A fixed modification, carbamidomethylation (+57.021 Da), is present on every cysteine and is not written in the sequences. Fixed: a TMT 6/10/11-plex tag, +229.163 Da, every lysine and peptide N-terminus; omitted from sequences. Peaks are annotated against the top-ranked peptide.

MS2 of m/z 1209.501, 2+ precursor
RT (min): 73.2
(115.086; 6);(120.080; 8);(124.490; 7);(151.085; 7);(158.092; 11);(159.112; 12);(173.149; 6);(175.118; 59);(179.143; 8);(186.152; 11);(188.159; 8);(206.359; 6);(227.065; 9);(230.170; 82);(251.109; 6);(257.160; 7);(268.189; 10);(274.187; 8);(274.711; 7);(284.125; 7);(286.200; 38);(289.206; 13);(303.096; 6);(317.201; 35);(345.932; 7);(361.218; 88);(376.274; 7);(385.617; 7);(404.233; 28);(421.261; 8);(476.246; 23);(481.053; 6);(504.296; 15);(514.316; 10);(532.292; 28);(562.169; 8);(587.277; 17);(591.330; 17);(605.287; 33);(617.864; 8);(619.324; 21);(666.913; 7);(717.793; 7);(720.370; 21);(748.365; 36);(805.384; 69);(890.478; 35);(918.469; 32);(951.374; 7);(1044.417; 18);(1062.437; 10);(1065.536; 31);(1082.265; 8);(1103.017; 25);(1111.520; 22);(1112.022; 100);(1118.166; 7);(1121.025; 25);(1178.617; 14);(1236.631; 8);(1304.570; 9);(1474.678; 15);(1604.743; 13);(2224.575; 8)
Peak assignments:
175.118: y1
274.187: y2
361.218: y3
476.246: y4
605.287: y5
317.201: b1
404.233: b2
532.292: b3
619.324: b4
748.365: b5
805.384: b6
918.469: b7
1065.536: b8
1178.617: b9
158.092: y1-NH3
257.160: y2-NH3
587.277: y5-H2O
289.206: a1
504.296: a3
591.330: a4
720.370: a5
890.478: a7
120.080: F immonium
230.170: tag ion
Rank 1: SSQSEGIFLGS[Phospho]ES[Phospho]DEDSVR
Confidence: almost certain, 99%
Modified residues: phosphorylation on S11 and phosphorylation on S13
Molecular formula: C90[13C]4H151N24[15N]O45P2
Calculated monoisotopic mass: 2416.9876 Da
Share of listed intensity explained: 59%
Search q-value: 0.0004
Organism: Homo sapiens

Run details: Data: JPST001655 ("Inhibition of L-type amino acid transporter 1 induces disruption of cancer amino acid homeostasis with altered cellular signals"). Sample organism: Homo sapiens. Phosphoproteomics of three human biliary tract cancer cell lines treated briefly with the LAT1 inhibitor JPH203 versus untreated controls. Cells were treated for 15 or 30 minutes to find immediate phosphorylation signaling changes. The sample: material: biliary tract cancer cells; strain: KKU-100; time: 15 min; extract: Fe(III)-IMAC phosphopeptide enrichment. Proteins were subjected to digestion with trypsin. Instrument: Q Exactive.